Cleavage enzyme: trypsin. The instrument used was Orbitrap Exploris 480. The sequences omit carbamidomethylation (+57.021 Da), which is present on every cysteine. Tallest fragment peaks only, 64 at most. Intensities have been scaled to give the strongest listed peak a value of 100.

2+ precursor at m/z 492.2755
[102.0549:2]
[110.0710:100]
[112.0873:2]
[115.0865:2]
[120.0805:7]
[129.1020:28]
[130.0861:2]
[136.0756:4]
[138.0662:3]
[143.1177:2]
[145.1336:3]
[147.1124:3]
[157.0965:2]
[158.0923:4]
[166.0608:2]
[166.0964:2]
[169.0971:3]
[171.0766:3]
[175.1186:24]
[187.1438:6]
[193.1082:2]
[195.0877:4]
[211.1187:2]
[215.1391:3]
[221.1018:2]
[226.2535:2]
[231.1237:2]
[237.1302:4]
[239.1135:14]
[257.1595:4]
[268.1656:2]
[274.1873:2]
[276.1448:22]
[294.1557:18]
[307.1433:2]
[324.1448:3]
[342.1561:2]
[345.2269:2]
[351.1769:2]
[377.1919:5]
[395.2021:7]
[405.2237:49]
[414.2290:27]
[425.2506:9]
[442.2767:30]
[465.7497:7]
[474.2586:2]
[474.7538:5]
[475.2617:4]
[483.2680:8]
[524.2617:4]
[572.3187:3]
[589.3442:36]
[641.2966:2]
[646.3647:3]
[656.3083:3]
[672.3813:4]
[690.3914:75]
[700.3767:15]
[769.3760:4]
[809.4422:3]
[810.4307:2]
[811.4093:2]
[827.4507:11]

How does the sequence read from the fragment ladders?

Neutral precursor mass: 982.536 Da, from m/z 492.2755 at charge 2+.

y ions read from the C-terminal end; the starting point is water plus a proton (19.018):
y1 175.1186: +156.1008 = R
y2 274.1873: +99.0687 = V
y3 345.2269: +71.0396 = A
y4 442.2767: +97.0498 = P
y5 589.3442: +147.0675 = F
y6 690.3914: +101.0472 = T
y7 827.4507: +137.0593 = H
What is left from the last y ion to MH+: 156.09 = perhaps R, or G + V (order unknown)

We read the b series from the N-terminus, starting from a proton (1.007):
b 157.0965: +156.0892 = perhaps R, or G + V (order unknown)
b 294.1557: +137.0592 = H
b 395.2021: +101.0464 = T

So far the sequence reads [156.0892]HTFPAVR, with masses in place of the unread parts.

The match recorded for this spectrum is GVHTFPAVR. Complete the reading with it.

156.0892 Da is GV, whose residues add up to 156.090.
Its calculated mass is 982.535 Da, and the precursor gives 982.536.

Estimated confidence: very strong
Explained peaks:
m/z 110.07: immonium H
m/z 690.39: y(6)
m/z 589.34: y(5)
m/z 442.28: y(4)
m/z 129.10: a(2)
m/z 414.23: y(7)++
m/z 175.12: y(1)
m/z 276.14: b(3)-H2O
m/z 294.16: b(3)
m/z 239.11: internal-HT
m/z 827.45: y(7)
m/z 425.25: y(4)-NH3
m/z 483.27: precursor-H2O++
m/z 395.20: b(4)
m/z 120.08: immonium F
m/z 377.19: b(4)-H2O
m/z 257.16: y(2)-NH3
m/z 158.09: y(1)-NH3
m/z 672.38: y(6)-H2O
m/z 524.26: b(5)-H2O
m/z 572.32: y(5)-NH3
m/z 169.10: internal-PA
m/z 112.09: immonium R-NH3
m/z 268.17: internal-PAV
m/z 211.12: internal-HT-CO
m/z 221.10: internal-HT-H2O
m/z 157.10: b(2)
m/z 345.23: y(3)
m/z 810.43: y(7)-NH3
m/z 274.19: y(2)